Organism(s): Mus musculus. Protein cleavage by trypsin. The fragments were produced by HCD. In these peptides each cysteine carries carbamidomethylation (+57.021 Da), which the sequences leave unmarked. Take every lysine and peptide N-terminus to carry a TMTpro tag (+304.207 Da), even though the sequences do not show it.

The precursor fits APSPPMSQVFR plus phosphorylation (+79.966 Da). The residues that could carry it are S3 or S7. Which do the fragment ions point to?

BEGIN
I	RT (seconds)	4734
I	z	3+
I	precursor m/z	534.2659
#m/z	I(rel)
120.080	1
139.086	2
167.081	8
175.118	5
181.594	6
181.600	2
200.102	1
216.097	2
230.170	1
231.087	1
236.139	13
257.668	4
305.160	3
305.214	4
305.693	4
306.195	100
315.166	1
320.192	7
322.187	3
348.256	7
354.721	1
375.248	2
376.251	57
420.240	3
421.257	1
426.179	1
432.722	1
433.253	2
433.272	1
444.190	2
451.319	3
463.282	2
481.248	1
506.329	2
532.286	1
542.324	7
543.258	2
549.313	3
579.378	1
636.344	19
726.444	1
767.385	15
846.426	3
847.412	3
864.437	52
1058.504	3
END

The modification is on S3: APS(ph)PPMSQVFR. The ion evidence from y5 at 636.344, y6 at 767.385 and y7 at 864.437 matches a modified S3 and not a modification on S7.

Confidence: 0.99
Fragment ions: 120.080 is imm(F), 175.118 is y1, 216.097 is SQ internal, 305.160 is y2-17, 305.214 is cleaved tag, 315.166 is SQV internal, 322.187 is y2, 348.256 is a1, 376.251 is b1, 421.257 is y3, 432.722 is y7^2, 444.190 is PMSQ internal, 481.248 is y8^2, 532.286 is y4-17, 542.324 is b3-98, 543.258 is PMSQV internal, 549.313 is y4, 636.344 is y5, 767.385 is y6, 846.426 is y7-18, 847.412 is y7-17, 864.437 is y7